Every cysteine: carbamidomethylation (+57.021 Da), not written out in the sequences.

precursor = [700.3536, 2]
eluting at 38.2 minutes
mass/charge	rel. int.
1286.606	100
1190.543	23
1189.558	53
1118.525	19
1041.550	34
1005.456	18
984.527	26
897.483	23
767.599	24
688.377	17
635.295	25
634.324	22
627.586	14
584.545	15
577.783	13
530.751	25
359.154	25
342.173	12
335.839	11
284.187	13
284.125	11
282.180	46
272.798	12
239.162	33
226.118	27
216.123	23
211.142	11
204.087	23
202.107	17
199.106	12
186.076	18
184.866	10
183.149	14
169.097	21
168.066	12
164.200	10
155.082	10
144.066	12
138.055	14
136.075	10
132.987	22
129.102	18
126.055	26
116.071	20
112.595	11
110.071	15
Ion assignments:
  359.154 y3+ +PEN
  1005.456 y10+
  1118.525 y11+ +I
  1189.558 y12+ +A
  1286.606 y13+ +P
  211.142 b2+ +LP
  282.180 b3+ +A
  897.483 b9+
  984.527 b10+ +S
  1041.550 b11+ +G
  634.324 b13++ +PE
  635.295 y13-NH3++
  183.149 a2+
  155.082 int(GP)
  169.097 int(PA)
  284.125 int(GPE)
Shortlist:
#1 LPAIMRSGASGPEN (prob. 0.99)
Molecular formula: C58H98N18O20S; Precursor error: +0.1 ppm; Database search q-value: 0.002; Protein: Talin-1 (TLN1, Q9Y490); Location: 449-462; Taxon: Homo sapiens

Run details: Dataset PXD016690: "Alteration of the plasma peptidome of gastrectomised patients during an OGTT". Sample organism: Homo sapiens. The sample: material: blood plasma; extract: acetonitrile precipitation and HLB solid-phase extraction (peptides). Which protease was used? None; the peptides were measured undigested. Instrument of acquisition: Q Exactive.